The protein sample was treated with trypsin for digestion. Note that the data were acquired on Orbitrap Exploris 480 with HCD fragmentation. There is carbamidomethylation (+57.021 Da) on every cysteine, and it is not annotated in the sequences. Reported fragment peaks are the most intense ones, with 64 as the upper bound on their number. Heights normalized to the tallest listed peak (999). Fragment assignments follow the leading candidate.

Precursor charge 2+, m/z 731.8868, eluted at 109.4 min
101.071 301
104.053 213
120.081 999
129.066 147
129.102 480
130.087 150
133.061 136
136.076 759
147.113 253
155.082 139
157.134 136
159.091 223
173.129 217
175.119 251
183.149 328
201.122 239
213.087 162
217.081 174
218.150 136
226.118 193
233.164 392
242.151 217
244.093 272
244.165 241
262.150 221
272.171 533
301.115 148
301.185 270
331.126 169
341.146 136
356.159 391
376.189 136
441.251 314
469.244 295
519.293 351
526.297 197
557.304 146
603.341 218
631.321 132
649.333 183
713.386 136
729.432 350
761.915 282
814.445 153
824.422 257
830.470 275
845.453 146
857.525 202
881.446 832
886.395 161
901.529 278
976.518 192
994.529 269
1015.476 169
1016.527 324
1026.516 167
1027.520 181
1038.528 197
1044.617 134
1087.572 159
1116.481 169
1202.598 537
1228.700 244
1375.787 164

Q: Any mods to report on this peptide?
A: No.

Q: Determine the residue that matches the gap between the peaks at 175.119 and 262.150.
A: The difference is 87.031, which corresponds to serine (S), residue mass 87.032.

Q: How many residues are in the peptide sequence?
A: It has 13 residues.

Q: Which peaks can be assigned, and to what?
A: 175.12 = y1 | 262.15 = y2 | 603.34 = y5 | 830.47 = y7 | 1016.53 = y9 | 1087.57 = y10 | 1202.60 = y11 | 376.19 = b3 | 233.16 = a2 | 301.12 = internal DAN | 120.08 = Imm-F

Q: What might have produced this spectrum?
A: IFDADANLLLDSR, highly likely, 90%
Likely co-fragmented peptide: GAISENVFFNASVKPLPGFAK/3 at m/z 731.73, with 129.07 = b2 | 147.11 = y1 | 218.15 = y2 | 242.15 = b3 | 519.29 = y5 | 729.43 = y7 | 857.53 = y8 | 1228.70 = y12